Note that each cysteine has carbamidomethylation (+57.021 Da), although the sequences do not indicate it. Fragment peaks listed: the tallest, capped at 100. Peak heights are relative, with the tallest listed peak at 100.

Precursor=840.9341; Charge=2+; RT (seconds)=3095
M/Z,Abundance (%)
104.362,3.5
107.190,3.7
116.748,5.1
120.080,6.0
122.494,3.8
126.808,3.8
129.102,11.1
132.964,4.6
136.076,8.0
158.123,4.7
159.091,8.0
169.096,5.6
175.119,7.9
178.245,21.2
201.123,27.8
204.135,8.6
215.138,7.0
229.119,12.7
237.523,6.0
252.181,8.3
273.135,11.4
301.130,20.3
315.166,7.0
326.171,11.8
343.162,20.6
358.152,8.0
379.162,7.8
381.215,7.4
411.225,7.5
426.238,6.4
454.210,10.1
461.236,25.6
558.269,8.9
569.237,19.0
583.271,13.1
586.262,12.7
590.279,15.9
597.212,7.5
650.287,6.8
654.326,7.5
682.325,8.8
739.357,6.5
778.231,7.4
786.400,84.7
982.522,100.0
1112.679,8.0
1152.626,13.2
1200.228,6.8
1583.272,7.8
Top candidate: DLNWGIPVPVEGAEGK (99%)
Mods: none
Formula: C76H117N19O24
Intensity explained: 70%
Bonds covered: 9 of 15
Protein's organism: Prevotella intermedia
Stretches of unproven order: D1-L2, P7-V8, P9-V10, G12-E14, G15-K16
Assigned peaks: {"y1-H2O": 129.102, "imm. W": 159.091, "a2": 201.123, "y2": 204.135, "b2": 229.119, "int. NW-CO": 273.135, "int. NW": 301.130, "a3": 315.166, "int. PVE": 326.171, "b3": 343.162, "int. NWG": 358.152, "y5": 461.236, "a5": 558.269, "b5-NH3": 569.237, "int. PVEGAE": 583.271, "b5": 586.262, "y6": 590.279, "b6-NH3": 682.325, "y8": 786.400, "y10": 982.522, "y12": 1152.626}

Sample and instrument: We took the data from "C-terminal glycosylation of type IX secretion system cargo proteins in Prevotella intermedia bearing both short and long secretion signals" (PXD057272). The analysed material came from Prevotella intermedia ATCC 25611 = DSM 20706. Protease used: trypsin. Instrument: Orbitrap Fusion Lumos.